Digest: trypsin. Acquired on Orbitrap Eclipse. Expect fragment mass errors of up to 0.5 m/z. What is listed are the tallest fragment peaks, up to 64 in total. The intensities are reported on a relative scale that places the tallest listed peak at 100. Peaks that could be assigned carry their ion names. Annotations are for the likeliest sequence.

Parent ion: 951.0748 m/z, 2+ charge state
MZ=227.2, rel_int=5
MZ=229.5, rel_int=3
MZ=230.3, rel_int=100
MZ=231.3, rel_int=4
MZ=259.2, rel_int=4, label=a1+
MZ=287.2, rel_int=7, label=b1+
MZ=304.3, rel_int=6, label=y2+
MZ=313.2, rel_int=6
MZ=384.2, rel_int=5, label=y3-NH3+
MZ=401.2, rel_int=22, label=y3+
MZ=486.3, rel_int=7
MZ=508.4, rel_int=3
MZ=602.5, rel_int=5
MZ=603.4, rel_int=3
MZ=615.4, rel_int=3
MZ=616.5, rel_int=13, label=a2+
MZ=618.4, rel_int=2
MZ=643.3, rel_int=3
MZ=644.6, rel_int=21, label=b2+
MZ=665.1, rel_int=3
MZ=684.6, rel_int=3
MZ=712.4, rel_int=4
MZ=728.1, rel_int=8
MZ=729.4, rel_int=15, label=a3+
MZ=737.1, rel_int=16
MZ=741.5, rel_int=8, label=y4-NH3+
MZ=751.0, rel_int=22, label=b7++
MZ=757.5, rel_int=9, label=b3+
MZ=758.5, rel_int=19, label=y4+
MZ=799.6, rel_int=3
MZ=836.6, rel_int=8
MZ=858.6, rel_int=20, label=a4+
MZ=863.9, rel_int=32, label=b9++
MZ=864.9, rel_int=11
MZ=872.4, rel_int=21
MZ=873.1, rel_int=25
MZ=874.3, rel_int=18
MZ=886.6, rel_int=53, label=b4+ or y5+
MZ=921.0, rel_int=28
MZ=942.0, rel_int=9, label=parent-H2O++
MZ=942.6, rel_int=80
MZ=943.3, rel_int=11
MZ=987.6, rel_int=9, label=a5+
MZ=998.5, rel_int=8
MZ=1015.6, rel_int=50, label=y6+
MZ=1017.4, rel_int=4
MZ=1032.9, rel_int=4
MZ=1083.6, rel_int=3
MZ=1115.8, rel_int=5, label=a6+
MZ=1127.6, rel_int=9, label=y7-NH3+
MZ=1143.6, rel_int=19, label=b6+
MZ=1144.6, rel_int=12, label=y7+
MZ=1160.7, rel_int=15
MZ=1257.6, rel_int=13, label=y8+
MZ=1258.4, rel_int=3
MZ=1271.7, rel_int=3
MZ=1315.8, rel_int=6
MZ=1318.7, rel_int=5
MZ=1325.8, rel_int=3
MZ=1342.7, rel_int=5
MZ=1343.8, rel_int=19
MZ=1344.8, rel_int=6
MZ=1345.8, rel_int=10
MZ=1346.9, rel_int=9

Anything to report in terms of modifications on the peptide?
Yes; a TMT 6/10/11-plex tag on the N-terminus, a TMT 6/10/11-plex tag on K2 and a TMT 6/10/11-plex tag on K7.

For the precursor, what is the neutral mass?
1900.135 Da, from (m/z − 1.00728) × 2.

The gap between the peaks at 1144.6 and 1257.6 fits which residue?
Between the peaks lies a gap of 113.0, matching leucine or isoleucine (L/I), for which the residue mass is 113.1.

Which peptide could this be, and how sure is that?
[TMT6plex]-GK[TMT6plex]LEEQK[TMT6plex]PER
Match probability: 99%
Alternative assignments: -

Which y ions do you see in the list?
y2, y3, y4, y6, y7 and y8.

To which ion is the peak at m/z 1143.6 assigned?
Identity of m/z 1143.6: b6+ - the first 6 residues (GKLEEQ), charge 1+.

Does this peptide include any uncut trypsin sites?
Missed cleavage count: 1; located after K2.

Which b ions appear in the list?
b1, b2, b3, b6, b7 and b9.